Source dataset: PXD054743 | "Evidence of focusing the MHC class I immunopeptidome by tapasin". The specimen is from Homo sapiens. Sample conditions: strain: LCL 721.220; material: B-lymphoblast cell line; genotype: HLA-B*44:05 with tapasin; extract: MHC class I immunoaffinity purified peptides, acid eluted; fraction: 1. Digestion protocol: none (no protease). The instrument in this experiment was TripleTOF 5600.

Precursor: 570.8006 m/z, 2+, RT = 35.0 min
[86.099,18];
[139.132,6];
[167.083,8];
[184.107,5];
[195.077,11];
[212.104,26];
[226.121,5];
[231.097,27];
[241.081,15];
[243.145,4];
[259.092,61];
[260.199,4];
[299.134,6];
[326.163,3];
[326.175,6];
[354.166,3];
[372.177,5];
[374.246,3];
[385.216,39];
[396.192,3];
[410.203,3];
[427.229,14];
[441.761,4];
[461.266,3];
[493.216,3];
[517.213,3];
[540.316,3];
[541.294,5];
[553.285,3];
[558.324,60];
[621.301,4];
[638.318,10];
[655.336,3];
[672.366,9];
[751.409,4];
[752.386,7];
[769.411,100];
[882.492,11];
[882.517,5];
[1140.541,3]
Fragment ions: 86.099 Imm-L/I; 184.107 int PN-CO; 212.104 int PN; 231.097 a2; 241.081 b2-H2O; 243.145 int NK; 259.092 b2; 260.199 y2; 299.134 int NPS; 354.166 b3-H2O; 372.177 b3; 374.246 y3; 385.216 y7++; 427.229 int PSNK; 441.761 y8++; 461.266 y4; 540.316 y5-H2O; 541.294 y5-NH3; 558.324 y5; 655.336 y6-NH3; 672.366 y6; 751.409 y7-H2O; 752.386 y7-NH3; 769.411 y7; 882.492 y8
Plausible peptides:
  EEIPNPSNKL	confident
Calculated mass: 1139.5823 Da
Error: +3.8 ppm
Explained intensity: 85%
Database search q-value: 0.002
Species: Homo sapiens
Residues whose order the peaks leave open: K9-L10